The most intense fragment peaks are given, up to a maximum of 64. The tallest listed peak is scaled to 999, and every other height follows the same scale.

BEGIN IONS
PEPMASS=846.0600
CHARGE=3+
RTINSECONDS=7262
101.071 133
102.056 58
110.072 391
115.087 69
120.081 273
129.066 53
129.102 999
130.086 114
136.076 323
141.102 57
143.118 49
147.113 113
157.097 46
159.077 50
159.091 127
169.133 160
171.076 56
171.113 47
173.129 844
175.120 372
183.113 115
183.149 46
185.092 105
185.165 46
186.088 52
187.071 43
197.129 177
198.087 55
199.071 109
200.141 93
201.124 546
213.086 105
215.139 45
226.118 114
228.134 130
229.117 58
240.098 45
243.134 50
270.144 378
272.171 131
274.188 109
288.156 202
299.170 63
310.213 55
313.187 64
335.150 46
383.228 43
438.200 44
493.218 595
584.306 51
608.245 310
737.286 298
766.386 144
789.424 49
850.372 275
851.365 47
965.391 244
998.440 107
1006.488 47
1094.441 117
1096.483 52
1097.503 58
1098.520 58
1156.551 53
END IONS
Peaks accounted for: y1 175.120 | y2 335.150 | y4 493.218 | y5 608.245 | y6 737.286 | y7 850.372 | y8 965.391 | y9 1094.441 | b2 201.124 | b3 288.156 | b2-H2O 183.113 | b3-H2O 270.144 | b4-H2O 383.228 | a2 173.129 | PS-CO internal 157.097 | GT internal 159.077 | PS internal 185.092 | EG internal 187.071 | IE-CO internal 215.139 | DI internal 229.117 | IE internal 243.134 | PSK internal 313.187 | E immonium 102.056
First choice: SLSIEGPSKVDIN[Deamidated]TEDLEDGTC[Carbamidomethyl]R, probability 0.85
Modifications: deamidation on N13 and carbamidomethylation on C22; Monoisotopic mass: 2535.1646 Da; Precursor mass error: -2.5 ppm; Share of listed intensity explained: 49%; Bonds covered: 10 of 22; Protein match: Filamin-A (FLNA, P21333); Position in protein: 2081-2103; Taxon: Homo sapiens; Precursor neutral mass: 2535.158 Da; Stretches of unproven order: S1-L2, I4-T14, G20-T21

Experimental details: Sample: Homo sapiens. The sample: material: primary fibroblasts; treatment: untreated control; extract: nuclear protein fraction; method: LC-MS/MS Q Exactive, data-dependent, label-free. Tandem mass spectra were obtained by HCD.